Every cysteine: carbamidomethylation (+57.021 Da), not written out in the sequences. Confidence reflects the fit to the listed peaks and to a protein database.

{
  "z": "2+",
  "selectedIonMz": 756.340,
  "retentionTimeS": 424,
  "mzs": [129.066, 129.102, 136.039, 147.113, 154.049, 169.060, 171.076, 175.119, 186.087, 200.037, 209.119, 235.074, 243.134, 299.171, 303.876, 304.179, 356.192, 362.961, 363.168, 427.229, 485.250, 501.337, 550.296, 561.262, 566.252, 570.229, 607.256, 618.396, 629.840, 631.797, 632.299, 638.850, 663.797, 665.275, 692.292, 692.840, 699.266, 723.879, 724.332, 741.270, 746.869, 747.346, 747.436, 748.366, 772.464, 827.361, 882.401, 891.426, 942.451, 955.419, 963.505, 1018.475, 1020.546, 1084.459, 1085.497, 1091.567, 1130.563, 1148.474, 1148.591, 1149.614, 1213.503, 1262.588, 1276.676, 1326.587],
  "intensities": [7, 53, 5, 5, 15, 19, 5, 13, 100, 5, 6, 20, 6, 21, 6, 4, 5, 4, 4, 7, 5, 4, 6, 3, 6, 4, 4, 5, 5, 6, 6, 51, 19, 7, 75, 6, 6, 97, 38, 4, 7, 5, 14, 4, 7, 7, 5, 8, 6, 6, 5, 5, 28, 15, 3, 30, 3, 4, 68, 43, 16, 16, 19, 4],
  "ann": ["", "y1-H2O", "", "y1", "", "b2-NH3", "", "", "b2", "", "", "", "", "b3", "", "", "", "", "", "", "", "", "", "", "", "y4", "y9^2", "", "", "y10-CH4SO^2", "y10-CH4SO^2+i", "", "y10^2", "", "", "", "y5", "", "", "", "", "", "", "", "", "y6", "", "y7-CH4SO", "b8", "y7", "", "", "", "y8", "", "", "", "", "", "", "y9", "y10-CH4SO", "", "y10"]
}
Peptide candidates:
1. GQIEEQKEM(+15.99)M(+15.99)EK, probability 0.99
Modifications: oxidation on M9 and oxidation on M10; Chemical formula: C60H102N16O25S2; Share of listed intensity explained: 32%; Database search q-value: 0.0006; From protein: Pre-mRNA-processing factor 6 (PRPF6, O94906); Residues: 716-727; Residues whose order the peaks leave open: G1-Q2, M9-E11

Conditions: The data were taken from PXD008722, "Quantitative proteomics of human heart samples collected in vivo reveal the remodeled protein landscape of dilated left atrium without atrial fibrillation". organism=Homo sapiens. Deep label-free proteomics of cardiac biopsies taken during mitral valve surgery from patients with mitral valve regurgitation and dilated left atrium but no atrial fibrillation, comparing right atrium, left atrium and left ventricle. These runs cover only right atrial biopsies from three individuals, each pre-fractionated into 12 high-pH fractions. Conditions of this sample: material: right atrium biopsy; clinical group: mitral valve regurgitation; fraction: 7. Protein digestion was performed with trypsin. Data were collected with HCD fragmentation on Q Exactive.